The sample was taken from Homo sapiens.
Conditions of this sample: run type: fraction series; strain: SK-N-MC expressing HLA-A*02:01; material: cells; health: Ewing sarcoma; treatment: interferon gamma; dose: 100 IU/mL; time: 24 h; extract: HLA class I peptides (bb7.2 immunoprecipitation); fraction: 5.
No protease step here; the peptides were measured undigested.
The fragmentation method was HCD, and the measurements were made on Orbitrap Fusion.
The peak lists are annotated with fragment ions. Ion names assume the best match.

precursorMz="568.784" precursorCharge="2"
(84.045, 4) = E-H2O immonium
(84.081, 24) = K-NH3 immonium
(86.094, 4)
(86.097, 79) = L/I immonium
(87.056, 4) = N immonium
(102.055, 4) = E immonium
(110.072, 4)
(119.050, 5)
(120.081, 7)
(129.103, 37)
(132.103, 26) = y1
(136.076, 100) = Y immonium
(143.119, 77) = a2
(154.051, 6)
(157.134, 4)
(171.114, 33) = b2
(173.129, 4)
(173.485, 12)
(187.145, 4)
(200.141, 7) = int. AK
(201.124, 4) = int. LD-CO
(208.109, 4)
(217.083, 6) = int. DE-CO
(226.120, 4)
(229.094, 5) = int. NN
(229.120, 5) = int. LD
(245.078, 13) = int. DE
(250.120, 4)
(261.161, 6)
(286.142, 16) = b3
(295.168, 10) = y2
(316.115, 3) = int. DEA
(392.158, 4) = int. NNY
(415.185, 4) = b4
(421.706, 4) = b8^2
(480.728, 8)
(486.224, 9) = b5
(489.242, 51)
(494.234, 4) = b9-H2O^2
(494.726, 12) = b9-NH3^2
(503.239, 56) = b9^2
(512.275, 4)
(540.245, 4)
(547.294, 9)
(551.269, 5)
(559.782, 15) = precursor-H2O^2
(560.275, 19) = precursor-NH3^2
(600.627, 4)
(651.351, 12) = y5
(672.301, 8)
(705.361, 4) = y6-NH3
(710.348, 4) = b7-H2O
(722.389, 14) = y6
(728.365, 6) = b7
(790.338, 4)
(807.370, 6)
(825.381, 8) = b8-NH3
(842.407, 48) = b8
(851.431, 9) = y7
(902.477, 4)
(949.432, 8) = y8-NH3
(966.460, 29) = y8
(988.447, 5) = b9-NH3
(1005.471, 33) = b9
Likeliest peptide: GLDEAKNNYI
Confidence: very strong
Mods: none; Chemical formula: C49H77N13O18; Calculated monoisotopic mass: 1135.5510 Da; Share of listed intensity explained: 78%; Backbone bonds with an ion: 7 of 9; Residues whose order the peaks leave open: G1-L2, K6-N7